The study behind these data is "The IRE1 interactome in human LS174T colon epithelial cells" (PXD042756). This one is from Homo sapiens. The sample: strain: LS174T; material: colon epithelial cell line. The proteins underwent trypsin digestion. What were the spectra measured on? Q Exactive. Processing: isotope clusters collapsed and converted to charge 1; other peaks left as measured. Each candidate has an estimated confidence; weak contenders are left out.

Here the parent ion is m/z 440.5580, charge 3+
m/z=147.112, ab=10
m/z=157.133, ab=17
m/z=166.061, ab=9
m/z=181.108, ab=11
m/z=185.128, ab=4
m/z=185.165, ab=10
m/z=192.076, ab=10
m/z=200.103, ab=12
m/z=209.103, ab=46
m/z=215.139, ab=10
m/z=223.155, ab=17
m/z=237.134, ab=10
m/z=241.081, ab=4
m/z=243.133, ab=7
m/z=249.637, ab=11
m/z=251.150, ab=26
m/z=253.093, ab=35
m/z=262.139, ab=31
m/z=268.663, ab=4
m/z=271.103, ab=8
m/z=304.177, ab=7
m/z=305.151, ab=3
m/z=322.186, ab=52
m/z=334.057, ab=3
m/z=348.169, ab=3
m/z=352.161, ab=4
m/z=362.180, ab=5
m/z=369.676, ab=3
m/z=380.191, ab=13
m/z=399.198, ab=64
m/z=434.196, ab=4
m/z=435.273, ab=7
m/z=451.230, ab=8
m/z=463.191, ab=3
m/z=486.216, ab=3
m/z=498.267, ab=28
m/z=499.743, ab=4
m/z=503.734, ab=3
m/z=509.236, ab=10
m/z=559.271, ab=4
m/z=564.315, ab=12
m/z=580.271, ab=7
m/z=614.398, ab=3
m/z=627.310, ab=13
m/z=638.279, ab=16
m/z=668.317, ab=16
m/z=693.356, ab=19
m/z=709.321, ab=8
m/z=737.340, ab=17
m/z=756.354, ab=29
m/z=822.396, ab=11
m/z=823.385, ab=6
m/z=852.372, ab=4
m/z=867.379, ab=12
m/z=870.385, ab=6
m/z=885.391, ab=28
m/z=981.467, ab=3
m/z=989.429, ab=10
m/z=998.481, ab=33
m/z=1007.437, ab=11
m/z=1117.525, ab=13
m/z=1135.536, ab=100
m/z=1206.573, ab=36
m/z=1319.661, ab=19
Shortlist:
- LAHLEEEVHDK 99%
Modifications: none
Chemical formula: C57H90N16O20
Precursor error: +0.3 ppm
Matched intensity: 83%
Source protein: Serine/threonine-protein kinase/endoribonuclease IRE2 (ERN2, Q76MJ5)
Residues: 741-751
Species: Homo sapiens
Precursor neutral mass: 1318.652 Da
Termini: one end was not made by the enzyme
Order not fixed by the main ion series: none
Peak annotations: {"y1 +K": 147.112, "y2 +D": 262.139, "y3 +H": 399.198, "y3++": 200.103, "y4 +V": 498.267, "y4++": 249.637, "y5 +E": 627.310, "y6 +E": 756.354, "y7 +E": 885.391, "y8 +L": 998.481, "y8++": 499.743, "y9 +H": 1135.536, "y10 +A": 1206.573, "b2 +LA": 185.128, "b3 +H": 322.186, "b4 +L": 435.273, "b5 +E": 564.315, "b6 +E": 693.356, "b7 +E": 822.396, "y5-H2O++": 305.151, "y6-H2O++": 369.676, "y7-H2O": 867.379, "y7-H2O++": 434.196, "y9-H2O": 1117.525, "y9-H2O++": 559.271, "b3-H2O": 304.177, "a2": 157.133, "prec": 1319.661, "int. AH-CO": 181.108, "int. AH": 209.103, "int. LE-CO": 215.139, "int. HL-CO": 223.155, "int. VH": 237.134, "int. LE": 243.133, "int. HL": 251.150, "int. HD": 253.093, "int. VHD": 352.161, "int. HLE-H2O": 362.180, "int. HLE": 380.191, "int. AHLE": 451.230, "int. HLEE": 509.236}